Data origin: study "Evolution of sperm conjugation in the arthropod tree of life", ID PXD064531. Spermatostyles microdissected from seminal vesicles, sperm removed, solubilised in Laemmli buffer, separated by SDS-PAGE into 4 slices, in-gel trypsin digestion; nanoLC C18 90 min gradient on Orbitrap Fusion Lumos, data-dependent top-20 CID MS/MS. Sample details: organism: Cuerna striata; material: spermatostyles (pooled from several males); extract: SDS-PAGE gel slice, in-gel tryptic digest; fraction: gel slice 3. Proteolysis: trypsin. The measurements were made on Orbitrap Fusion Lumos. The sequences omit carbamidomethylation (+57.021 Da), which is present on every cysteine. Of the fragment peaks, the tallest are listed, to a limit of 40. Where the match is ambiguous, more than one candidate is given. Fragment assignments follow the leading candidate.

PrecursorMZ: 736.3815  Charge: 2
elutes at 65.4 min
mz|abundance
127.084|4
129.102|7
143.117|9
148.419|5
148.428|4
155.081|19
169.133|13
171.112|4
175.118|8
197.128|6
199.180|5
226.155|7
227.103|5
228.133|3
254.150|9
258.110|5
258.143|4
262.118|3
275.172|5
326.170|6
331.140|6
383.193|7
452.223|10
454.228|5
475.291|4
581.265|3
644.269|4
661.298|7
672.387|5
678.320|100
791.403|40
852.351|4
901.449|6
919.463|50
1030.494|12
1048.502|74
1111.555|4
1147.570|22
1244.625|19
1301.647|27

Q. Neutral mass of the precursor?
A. 1470.748 Da; that is (m/z − 1.00728) times 2.

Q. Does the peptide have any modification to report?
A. No modification to report.

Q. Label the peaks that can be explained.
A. 175.118 (y1), 452.223 (y3), 581.265 (y4), 678.320 (y5), 791.403 (y6), 919.463 (y7), 1048.502 (y8), 1147.570 (y9), 1244.625 (y10), 1301.647 (y11), 171.112 (b2), 228.133 (b3), 661.298 (y5-NH3), 901.449 (y7-H2O), 1030.494 (y8-H2O), 143.117 (a2), 155.081 (int(GP)), 169.133 (int(PV-CO)), 197.128 (int(PV)), 227.103 (int(PE)), 254.150 (int(VGP)), 258.110 (int(EQ)), 326.170 (int(PVE)), 383.193 (int(GPVE)), 454.228 (int(PVEQ))

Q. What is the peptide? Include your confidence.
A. AVGPVEQLPEYNR
Confidence: 0.99

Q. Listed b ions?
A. b2 and b3.